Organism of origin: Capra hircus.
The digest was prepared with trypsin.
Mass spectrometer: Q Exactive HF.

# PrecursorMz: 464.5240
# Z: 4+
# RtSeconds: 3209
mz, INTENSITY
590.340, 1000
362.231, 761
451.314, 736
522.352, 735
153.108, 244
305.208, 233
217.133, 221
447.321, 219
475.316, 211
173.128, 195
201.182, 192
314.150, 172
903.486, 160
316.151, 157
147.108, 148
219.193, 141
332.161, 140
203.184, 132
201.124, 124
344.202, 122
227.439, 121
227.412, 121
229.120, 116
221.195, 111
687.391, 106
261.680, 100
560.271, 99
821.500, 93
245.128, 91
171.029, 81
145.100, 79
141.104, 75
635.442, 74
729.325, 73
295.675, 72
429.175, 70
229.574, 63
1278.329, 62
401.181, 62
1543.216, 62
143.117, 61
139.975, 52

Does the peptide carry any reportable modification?
Yes. To be listed: an iTRAQ 8-plex tag on the N-terminus and an iTRAQ 8-plex tag on K12.

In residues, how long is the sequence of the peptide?
12 residues long.

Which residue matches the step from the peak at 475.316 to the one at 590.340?
Between the peaks lies a gap of 115.024, matching aspartate (D), for which the residue mass is 115.027.

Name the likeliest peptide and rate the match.
(+304.21)-GIDPFSLDALAK(+304.21)
Chance of being right: 99%

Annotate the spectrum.
- 590.340: b3
- 362.231: b1
- 451.314: y1
- 522.352: y2
- 305.208: cleaved tag
- 217.133: PF-CO internal
- 447.321: a2
- 475.316: b2
- 173.128: SL-CO internal
- 314.150: PFS-H2O internal
- 903.486: b6-H2O
- 316.151: SLD internal
- 332.161: PFS internal
- 201.124: SL internal
- 687.391: b4
- 261.680: y2 2+
- 560.271: PFSLD internal
- 821.500: y5
- 245.128: PF internal
- 635.442: y3

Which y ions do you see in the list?
y1, y2, y3 and y5.

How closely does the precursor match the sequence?
Calculated m/z 464.5251 implies an error of -2.3 ppm.

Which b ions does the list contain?
b1, b2, b3 and b4.

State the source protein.
Chaperonin containing TCP1 subunit 6B (CCT6B, A0A8C2RSI0), residues 296 to 307 (not unique: other genes encoding it, 3).